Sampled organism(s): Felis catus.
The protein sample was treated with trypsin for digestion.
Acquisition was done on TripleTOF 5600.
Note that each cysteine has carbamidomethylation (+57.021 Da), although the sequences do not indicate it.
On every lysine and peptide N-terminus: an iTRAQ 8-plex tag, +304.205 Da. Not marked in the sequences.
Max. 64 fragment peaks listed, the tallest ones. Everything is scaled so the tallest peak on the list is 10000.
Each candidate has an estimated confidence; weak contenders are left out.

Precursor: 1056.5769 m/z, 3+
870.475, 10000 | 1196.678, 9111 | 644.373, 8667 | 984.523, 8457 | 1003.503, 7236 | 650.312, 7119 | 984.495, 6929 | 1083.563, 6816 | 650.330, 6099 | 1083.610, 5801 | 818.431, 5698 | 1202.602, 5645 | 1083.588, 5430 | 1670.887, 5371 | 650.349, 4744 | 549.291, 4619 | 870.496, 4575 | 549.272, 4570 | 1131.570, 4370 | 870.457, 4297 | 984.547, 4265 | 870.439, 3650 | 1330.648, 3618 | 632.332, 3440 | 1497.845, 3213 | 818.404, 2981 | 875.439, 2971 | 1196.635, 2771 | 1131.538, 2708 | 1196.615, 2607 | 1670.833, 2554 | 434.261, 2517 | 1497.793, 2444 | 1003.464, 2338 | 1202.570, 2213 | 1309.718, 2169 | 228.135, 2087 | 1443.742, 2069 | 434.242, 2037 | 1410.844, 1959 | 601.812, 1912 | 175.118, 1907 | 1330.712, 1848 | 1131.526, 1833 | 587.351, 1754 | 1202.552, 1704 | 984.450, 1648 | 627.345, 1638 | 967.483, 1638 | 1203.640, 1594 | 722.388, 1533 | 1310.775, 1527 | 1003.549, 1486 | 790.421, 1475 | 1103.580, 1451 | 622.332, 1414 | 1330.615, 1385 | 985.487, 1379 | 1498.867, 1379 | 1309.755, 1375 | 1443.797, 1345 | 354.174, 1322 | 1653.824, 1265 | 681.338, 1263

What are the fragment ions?
175.12  y1
228.14  internal LN
434.26  b1
549.29  b2
587.35  y5
622.33  a3
627.35  y6-17
632.33  b3-18
644.37  y6
650.33  b3
818.43  b5
870.48  y8
875.44  b6
967.48  y9-17
984.52  y9
985.49  b7-18
1003.50  b7
1083.59  y10
1131.57  b8
1196.68  y11
1202.60  b9
1309.76  y12
1330.65  b10
1443.74  b11
1497.85  y14
1653.82  b13-17
1670.89  b13

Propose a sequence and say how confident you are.
EDTPAGQQAQLNLSTLLVNPEGPTLTR, probability 0.99

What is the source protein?
Fatty acid synthase (FASN, A0ABI7YDG3), residues 2363 to 2389.

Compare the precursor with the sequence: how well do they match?
Compared with the calculated m/z (1056.5665), the error amounts to +9.8 ppm.

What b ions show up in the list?
b1, b2, b3, b5, b6, b7, b8, b9, b10, b11 and b13.